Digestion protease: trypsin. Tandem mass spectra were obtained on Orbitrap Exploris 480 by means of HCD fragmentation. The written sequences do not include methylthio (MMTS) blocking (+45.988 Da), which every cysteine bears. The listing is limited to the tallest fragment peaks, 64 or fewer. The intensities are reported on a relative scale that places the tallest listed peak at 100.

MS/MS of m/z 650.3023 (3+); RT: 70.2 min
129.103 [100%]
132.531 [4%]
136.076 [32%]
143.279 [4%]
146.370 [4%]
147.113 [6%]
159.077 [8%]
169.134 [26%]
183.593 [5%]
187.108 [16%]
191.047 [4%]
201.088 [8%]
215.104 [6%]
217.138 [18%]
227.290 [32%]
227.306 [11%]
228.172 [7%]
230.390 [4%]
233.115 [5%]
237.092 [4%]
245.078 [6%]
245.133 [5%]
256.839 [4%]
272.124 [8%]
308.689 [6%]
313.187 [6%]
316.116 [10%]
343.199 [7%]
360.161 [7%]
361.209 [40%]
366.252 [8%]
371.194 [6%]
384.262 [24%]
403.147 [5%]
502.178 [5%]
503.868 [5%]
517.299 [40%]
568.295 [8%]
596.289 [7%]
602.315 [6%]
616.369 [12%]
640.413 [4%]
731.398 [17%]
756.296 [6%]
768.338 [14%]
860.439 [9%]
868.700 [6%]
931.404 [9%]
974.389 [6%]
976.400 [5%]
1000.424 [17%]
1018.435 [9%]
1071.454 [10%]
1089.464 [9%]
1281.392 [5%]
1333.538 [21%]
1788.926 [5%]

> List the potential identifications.
LMDVHGDYSAEDVGVKVD
Conf.: 0.99

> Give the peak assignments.
* 361.209 = y3
* 517.299 = y5
* 136.076 = imm. Y
* 384.262 = VGVK internal
* 1333.538 = b12
* 217.138 = a2
* 731.398 = y7
* 1000.424 = b9-H2O
* 768.338 = b7
* 616.369 = y6
* 316.116 = AED internal
* 1071.454 = b10-H2O
* 1089.464 = b10
* 1018.435 = b9
* 931.404 = b8
* 860.439 = y8
* 272.124 = DVG internal
* 159.077 = SA internal
* 568.295 = a5
* 201.088 = AE internal
* 596.289 = b5
* 343.199 = y3-H2O
* 228.172 = VK internal
* 360.161 = b3
* 245.078 = ED internal
* 371.194 = DVGV internal
* 308.689 = y6 2+
* 215.104 = y2-H2O
* 245.133 = b2
* 233.115 = y2
* 403.147 = SAED internal

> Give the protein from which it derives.
Small ribosomal subunit protein eS1z (RPS3AA, Q9CAV0), residues 228 to 245; number of other genes with the same peptide: 1.

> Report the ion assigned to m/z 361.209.
It is y3 at m/z 361.209: the last 3 residues (KVD), charge 1+.

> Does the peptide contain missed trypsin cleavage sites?
Missed sites: 1, after K16.

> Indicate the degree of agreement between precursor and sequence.
Expected m/z 650.3034; deviation -1.7 ppm.